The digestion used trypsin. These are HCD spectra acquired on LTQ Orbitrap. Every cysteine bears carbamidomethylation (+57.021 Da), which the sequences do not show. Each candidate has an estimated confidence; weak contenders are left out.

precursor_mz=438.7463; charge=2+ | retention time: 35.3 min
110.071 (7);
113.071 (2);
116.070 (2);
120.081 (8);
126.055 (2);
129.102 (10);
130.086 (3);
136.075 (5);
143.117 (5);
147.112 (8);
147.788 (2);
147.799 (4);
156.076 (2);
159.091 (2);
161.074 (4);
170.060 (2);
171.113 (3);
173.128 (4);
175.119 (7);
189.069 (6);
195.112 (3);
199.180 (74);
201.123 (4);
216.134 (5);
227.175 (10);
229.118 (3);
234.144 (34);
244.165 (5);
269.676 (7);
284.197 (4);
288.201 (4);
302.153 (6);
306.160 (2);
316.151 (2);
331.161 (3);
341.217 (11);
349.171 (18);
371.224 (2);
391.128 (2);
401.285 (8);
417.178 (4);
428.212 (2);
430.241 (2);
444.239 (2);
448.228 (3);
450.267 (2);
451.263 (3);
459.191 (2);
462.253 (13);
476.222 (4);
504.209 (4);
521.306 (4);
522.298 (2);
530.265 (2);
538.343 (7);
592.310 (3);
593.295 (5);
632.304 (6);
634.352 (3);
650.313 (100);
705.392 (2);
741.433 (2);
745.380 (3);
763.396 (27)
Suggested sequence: IIGMLDSK
Confidence in the match: very strong, 99%
Theoretical neutral mass: 875.4786 Da
Bonds covered: 7 of 7
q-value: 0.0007
Neutral mass: 875.478 Da
Residues the ladder does not order: none
Ions assigned: {"y1": 147.112, "y2": 234.144, "y3": 349.171, "y4": 462.253, "y5": 593.295, "y6": 650.313, "y7": 763.396, "b2": 227.175, "b3": 284.197, "y1-H2O": 129.102, "y1-NH3": 130.086, "y2-H2O": 216.134, "y3-H2O": 331.161, "y4-H2O": 444.239, "y6-H2O": 632.304, "a2": 199.180, "internal-IG-CO": 143.117, "internal-GM-CO": 161.074, "internal-IG": 171.113, "internal-GM": 189.069, "internal-LD-CO": 201.123, "internal-LD": 229.118, "internal-IGM": 302.153, "internal-LDS": 316.151, "internal-GMLD": 417.178}